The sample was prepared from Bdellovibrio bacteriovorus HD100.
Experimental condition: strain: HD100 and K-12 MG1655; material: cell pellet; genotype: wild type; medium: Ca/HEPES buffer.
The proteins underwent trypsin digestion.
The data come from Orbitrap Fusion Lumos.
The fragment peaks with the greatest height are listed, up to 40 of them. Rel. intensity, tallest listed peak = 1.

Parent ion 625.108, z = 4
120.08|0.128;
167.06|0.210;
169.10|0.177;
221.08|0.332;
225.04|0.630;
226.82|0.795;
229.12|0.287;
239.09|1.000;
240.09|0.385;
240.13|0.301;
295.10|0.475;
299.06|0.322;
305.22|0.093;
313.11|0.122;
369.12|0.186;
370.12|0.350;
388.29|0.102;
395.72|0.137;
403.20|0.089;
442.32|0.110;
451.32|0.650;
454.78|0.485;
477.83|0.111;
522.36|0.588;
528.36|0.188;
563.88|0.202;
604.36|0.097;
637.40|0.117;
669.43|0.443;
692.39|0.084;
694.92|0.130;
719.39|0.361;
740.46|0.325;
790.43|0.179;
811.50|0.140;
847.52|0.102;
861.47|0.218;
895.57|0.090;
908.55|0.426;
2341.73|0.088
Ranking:
* [+304.2071]-EGIDAATFDFATAK[+304.2071]K[+304.2071] - very high
Modified residues: a TMTpro tag on the N-terminus, a TMTpro tag on K14 and a TMTpro tag on K15; Calculated mass: 2496.4046 Da; Share of listed intensity explained: 23%; Bonds covered: 11 of 14; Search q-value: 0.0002; Source protein: AMP-ligase (Bd3151, Q6MIK4); Species: Bdellovibrio bacteriovorus
Fragment matches: 451.32 is y1, 442.32 is y2²⁺, 477.83 is y3²⁺, 528.36 is y4²⁺, 563.88 is y5²⁺, 637.40 is y6²⁺, 694.92 is y7²⁺, 604.36 is b3, 719.39 is b4, 790.43 is b5, 861.47 is b6, 120.08 is Imm-F, 305.22 is whole tag